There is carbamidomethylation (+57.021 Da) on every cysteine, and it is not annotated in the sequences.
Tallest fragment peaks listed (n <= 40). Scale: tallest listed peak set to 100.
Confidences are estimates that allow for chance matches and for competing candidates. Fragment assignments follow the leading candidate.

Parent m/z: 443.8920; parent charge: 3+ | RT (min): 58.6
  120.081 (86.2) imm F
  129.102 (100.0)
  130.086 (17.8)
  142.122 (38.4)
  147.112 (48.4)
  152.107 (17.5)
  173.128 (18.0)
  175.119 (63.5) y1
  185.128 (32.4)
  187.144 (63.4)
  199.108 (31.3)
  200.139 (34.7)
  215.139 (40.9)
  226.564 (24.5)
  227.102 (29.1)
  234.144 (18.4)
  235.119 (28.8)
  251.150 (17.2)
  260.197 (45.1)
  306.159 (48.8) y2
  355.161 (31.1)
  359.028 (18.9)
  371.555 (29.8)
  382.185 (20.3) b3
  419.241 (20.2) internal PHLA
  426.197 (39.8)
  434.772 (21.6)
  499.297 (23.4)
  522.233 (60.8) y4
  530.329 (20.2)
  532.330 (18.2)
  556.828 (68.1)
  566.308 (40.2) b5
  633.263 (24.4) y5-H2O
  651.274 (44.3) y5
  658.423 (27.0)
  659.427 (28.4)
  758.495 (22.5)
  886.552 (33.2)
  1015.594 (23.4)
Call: FPHLAIESEMR (prob. 0.99)
Chemical formula: C59H92N16O17S; Matched intensity: 29%; Bonds covered: 6 of 10; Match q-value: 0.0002; From protein: DUF1722 domain-containing protein (Ferpe_1642, H9UDV7); Protein positions: 140-150; Organism: Fervidobacterium pennivorans; Observed mass: 1328.654 Da; Residues whose order the peaks leave open: F1-H3, L4-A5, S8-E9

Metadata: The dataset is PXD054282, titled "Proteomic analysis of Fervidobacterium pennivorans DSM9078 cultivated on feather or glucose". Organism: Fervidobacterium pennivorans DSM 9078. Experimental condition: strain: DSM 9078; genome: CP003260. Proteins were cut into peptides with trypsin. Instrument used: Orbitrap Exploris 480.